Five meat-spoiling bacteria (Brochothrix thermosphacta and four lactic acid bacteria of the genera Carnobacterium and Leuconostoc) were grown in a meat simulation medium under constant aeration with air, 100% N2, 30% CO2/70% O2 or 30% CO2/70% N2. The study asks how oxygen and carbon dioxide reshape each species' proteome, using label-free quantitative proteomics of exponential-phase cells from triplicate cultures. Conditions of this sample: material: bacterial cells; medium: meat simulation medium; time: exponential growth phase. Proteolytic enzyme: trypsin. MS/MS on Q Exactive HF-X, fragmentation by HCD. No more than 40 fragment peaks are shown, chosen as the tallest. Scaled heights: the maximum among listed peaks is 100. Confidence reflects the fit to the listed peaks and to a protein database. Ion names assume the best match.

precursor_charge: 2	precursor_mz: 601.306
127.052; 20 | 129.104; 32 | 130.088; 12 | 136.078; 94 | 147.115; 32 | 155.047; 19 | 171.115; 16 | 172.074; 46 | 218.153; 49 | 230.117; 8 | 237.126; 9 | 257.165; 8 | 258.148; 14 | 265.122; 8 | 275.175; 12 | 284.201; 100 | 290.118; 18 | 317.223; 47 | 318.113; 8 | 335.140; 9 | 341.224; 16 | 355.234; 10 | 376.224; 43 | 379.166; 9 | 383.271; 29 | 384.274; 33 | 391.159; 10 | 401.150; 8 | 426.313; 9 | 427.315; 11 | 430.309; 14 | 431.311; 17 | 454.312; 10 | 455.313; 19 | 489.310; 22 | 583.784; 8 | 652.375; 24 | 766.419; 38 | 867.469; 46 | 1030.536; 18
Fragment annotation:
  136.078 imm(Y)
  867.469 y7
  172.074 b2
  376.224 y3
  766.419 y6
  129.104 y1-H2O
  147.115 y1
  652.375 y5
  489.310 y4
  155.047 b2-NH3
  1030.536 y8
  258.148 y2-NH3
  275.175 y2
  130.088 y1-NH3
  335.140 b3
  237.126 internal YT-CO
  379.166 internal NYT
  318.113 b3-NH3
  230.117 internal TQ
  257.165 y2-H2O
  265.122 internal YT
Putative peptide: GNYTNYLTQK, probability 99%
PTMs: none
Chemical formula: C53H80N14O18
Calculated mass: 1200.5775 Da
Measured neutral mass: 1200.597 Da